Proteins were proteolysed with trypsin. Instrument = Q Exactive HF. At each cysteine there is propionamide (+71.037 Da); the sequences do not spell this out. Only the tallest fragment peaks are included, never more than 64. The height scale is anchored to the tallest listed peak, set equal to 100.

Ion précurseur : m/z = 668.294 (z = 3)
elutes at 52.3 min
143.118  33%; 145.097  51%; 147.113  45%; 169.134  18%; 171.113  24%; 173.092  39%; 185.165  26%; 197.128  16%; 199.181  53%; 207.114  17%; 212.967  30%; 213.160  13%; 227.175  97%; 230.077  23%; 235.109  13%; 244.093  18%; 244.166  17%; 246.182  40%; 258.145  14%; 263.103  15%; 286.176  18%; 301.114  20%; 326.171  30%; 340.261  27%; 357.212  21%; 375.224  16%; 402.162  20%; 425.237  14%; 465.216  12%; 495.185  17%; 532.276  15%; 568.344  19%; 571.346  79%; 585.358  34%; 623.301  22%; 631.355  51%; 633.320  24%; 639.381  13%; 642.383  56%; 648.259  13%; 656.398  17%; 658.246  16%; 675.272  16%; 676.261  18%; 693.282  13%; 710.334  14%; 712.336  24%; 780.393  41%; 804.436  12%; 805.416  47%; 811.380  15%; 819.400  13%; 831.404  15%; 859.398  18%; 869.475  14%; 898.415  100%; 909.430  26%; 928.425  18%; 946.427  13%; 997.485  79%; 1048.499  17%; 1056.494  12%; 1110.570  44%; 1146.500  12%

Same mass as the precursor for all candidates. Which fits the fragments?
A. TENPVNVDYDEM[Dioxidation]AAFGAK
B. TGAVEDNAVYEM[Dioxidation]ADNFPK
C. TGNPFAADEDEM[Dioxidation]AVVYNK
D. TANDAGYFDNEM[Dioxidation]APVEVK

Candidate D, TANDAGYFDNEM[Dioxidation]APVEVK. Matches among the b and y ions: 1 for A, 2 for B, 1 for C and 11 for D.

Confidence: 0.90
Fragment assignments: 145.097 a2, 147.113 y1, 173.092 b2, 244.093 internal-DAG, 246.182 y2, 286.176 y5(2+), 301.114 internal-AND, 326.171 internal-PVE, 357.212 y3-H2O, 375.224 y3, 402.162 b4, 425.237 internal-PVEV, 571.346 y5, 642.383 y6, 675.272 b7-H2O, 676.261 b7-NH3, 693.282 b7, 805.416 y7, 1048.499 y9, 1146.500 y10-NH3